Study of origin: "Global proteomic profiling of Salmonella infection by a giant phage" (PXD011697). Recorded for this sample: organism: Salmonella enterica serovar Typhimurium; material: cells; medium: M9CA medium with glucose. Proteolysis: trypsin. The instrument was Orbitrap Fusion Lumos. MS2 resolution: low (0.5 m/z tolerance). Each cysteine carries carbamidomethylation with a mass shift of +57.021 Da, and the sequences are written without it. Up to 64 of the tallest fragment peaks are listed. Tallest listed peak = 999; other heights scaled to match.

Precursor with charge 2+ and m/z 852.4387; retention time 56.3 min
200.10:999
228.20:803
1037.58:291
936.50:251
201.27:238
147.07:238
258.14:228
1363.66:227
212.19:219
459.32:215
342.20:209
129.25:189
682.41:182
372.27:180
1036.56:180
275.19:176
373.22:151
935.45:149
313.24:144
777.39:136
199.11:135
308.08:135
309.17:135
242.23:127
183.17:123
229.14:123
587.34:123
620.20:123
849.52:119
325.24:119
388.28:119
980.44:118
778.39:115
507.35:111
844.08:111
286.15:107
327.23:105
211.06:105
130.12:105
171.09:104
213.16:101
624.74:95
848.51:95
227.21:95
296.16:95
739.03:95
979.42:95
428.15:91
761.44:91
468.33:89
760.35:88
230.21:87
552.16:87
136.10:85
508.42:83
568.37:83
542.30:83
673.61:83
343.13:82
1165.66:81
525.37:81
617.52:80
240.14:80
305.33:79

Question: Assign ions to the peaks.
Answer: y1 +K at 147.07; y2 +Q at 275.19; y3 +L at 388.28; y4 +A at 459.32; y5 +Q at 587.34; y6 +W(kyn) at 777.39; y7 +A at 848.51; y8 +S at 935.45; y8^2 at 468.33; y9 +T at 1036.56; y13^2 at 739.03; b2 +NI at 228.20; b3 +N at 342.20; y2-NH3 at 258.14; b2-NH3 at 211.06; b3-NH3 at 325.24; a2 at 200.10

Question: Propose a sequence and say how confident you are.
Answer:
* NINPTQTSAW(kyn)QALQK, 90%